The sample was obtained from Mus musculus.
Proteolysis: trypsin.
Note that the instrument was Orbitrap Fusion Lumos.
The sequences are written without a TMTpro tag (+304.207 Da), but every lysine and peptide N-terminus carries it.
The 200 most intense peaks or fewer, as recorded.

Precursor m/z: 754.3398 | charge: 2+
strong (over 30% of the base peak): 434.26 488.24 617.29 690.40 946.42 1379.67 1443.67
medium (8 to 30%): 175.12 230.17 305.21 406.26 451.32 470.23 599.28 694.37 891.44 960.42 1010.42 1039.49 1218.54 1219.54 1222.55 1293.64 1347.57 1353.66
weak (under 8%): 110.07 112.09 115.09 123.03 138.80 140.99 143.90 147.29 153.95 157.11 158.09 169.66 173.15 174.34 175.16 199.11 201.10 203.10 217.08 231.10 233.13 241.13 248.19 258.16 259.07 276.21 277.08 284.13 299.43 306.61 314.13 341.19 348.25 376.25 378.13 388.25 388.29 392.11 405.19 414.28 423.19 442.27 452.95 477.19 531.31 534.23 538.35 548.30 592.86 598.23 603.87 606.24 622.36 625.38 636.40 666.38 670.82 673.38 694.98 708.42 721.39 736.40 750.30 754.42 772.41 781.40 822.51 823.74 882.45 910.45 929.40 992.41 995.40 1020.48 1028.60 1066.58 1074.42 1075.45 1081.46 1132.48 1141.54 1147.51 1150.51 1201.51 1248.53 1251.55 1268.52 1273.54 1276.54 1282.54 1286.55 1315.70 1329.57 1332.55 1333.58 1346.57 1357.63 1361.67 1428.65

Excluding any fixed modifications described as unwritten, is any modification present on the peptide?
Yep: oxidation on M7 and oxidation on M8.

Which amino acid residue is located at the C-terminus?
R (arginine).

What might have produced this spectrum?
#1 EPYSEEM[Oxidation]M[Oxidation]R | very strong, 99%

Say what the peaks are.
immonium R-NH3 (112.09), y(1)-H2O (157.11), y(1)-NH3 (158.09), y(1) (175.12), y(2)-CH4SO (258.16), intact tag (305.21), y(3)-CH4SO (405.19), a(1) (406.26), b(1) (434.26), b(2) (531.31), y(4)-CH4SO (534.23), y(4) (598.23), a(3) (666.38), b(3) (694.37), y(6)-CH4SO (750.30), b(4) (781.40), a(5) (882.45), b(5) (910.45), y(8)-CH4SO (1010.42), b(6) (1039.49), y(8) (1074.42)

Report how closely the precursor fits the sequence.
The mass error is -0.3 ppm, as the calculated m/z is 754.3400.